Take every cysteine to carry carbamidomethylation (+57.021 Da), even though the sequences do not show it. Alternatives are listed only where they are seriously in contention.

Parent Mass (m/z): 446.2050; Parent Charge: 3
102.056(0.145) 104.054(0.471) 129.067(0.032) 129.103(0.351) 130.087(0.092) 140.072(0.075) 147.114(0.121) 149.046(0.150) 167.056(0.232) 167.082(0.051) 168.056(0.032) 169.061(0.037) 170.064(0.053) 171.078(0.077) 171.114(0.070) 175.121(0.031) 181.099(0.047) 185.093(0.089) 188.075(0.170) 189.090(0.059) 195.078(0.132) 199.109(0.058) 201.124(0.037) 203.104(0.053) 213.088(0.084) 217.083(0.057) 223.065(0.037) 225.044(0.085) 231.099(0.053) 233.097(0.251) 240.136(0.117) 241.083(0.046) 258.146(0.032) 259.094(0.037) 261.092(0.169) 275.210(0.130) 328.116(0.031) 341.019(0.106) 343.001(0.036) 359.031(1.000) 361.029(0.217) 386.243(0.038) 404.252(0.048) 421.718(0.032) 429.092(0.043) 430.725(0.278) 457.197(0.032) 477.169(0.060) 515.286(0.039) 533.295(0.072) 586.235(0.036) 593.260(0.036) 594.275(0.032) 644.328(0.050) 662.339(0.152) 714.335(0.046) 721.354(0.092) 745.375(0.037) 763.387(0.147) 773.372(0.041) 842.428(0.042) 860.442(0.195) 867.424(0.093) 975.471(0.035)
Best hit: METDPTEEEKK (firm, 99%)
Monoisotopic mass: 1335.5864 Da
Matched intensity: 46%
Cleavages seen: 9 of 10
Taxon: Candida albicans
Precursor neutral mass: 1335.593 Da
Stretches of unproven order: M1-E2
Fragment annotation: 104.054 (imm(M)), 129.103 (y1-18), 430.725 (y7^2), 233.097 (a2), 860.442 (y7), 261.092 (b2), 662.339 (y5), 763.387 (y6), 102.056 (imm(E)), 275.210 (y2), 147.114 (y1), 130.087 (y1-17), 533.295 (y4), 477.169 (b4), 644.328 (y5-18), 404.252 (y3), 714.335 (int PTEEEK), 842.428 (y7-18), 515.286 (y4-18), 386.243 (y3-18), 745.375 (y6-18), 586.235 (int PTEEE), 975.471 (y8), 457.197 (int PTEE), 258.146 (y4-18^2), 421.718 (y7-18^2), 594.275 (y10-18^2)

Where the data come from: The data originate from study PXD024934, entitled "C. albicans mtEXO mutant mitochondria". Taxonomy: Candida albicans. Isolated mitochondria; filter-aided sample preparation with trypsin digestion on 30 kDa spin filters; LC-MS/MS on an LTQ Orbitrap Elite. Sample conditions: material: isolated mitochondria; extract: FASP trypsin digest. Enzyme: trypsin. Instrument: LTQ Orbitrap Elite (fragmentation by HCD).